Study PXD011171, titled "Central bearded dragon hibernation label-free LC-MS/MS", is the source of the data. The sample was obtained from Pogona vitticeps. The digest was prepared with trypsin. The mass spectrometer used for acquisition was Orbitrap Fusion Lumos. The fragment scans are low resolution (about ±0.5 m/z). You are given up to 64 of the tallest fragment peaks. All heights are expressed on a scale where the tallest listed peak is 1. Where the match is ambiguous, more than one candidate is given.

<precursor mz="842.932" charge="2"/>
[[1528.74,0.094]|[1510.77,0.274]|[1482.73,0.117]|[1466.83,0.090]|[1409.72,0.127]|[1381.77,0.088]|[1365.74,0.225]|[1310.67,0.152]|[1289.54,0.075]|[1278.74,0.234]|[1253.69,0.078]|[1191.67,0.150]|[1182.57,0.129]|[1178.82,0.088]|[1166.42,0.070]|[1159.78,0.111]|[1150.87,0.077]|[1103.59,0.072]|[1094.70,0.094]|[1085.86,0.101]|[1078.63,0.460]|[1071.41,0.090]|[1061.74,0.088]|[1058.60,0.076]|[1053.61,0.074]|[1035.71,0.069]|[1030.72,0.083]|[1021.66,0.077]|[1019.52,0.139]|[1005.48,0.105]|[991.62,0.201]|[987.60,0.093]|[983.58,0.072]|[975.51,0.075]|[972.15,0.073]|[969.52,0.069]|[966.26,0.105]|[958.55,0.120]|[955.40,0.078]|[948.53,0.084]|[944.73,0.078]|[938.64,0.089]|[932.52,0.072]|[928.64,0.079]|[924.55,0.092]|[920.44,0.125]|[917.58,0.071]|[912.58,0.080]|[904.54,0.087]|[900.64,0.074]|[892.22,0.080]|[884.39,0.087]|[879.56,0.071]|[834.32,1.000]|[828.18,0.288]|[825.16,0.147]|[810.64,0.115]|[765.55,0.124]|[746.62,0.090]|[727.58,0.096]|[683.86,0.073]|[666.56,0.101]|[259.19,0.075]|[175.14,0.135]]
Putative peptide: GSSASSISSRVYQVTR
Assignment confidence: strong, 90%
Calculated monoisotopic mass: 1683.8540 Da | Cleavages seen: 7 of 15 | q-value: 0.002 | Protein match: Desmin (DES, A0A6J0THG0) | Position in protein: 37-52 | Residues the ladder does not order: G1-S3, A4-R10
Matched peaks:
[[1528.74,0.094] <unknown>|[1510.77,0.274] <b15>|[1482.73,0.117] <a15>|[1466.83,0.090] <unknown>|[1409.72,0.127] <b14>|[1381.77,0.088] <a14>|[1365.74,0.225] <y12-NH3>|[1310.67,0.152] <b13>|[1289.54,0.075] <unknown>|[1278.74,0.234] <y11-NH3>|[1253.69,0.078] <unknown>|[1191.67,0.150] <y10-NH3>|[1182.57,0.129] <b12>|[1178.82,0.088] <unknown>|[1166.42,0.070] <unknown>|[1159.78,0.111] <unknown>|[1150.87,0.077] <unknown>|[1103.59,0.072] <unknown>|[1094.70,0.094] <unknown>|[1085.86,0.101] <unknown>|[1078.63,0.460] <y9-NH3>|[1071.41,0.090] <unknown>|[1061.74,0.088] <unknown>|[1058.60,0.076] <unknown>|[1053.61,0.074] <unknown>|[1035.71,0.069] <unknown>|[1030.72,0.083] <unknown>|[1021.66,0.077] <unknown>|[1019.52,0.139] <b11>|[1005.48,0.105] <unknown>|[991.62,0.201] <y8-NH3 or a11>|[987.60,0.093] <unknown>|[983.58,0.072] <unknown>|[975.51,0.075] <unknown>|[972.15,0.073] <unknown>|[969.52,0.069] <unknown>|[966.26,0.105] <unknown>|[958.55,0.120] <unknown>|[955.40,0.078] <unknown>|[948.53,0.084] <unknown>|[944.73,0.078] <unknown>|[938.64,0.089] <unknown>|[932.52,0.072] <unknown>|[928.64,0.079] <unknown>|[924.55,0.092] <unknown>|[920.44,0.125] <b10>|[917.58,0.071] <unknown>|[912.58,0.080] <unknown>|[904.54,0.087] <y7-NH3>|[900.64,0.074] <unknown>|[892.22,0.080] <unknown>|[884.39,0.087] <unknown>|[879.56,0.071] <unknown>|[834.32,1.000] <p-H2O++>|[828.18,0.288] <unknown>|[825.16,0.147] <unknown>|[810.64,0.115] <unknown>|[765.55,0.124] <y6>|[746.62,0.090] <unknown>|[727.58,0.096] <y13++>|[683.86,0.073] <unknown>|[666.56,0.101] <y5>|[259.19,0.075] <y2-NH3>|[175.14,0.135] <y1>]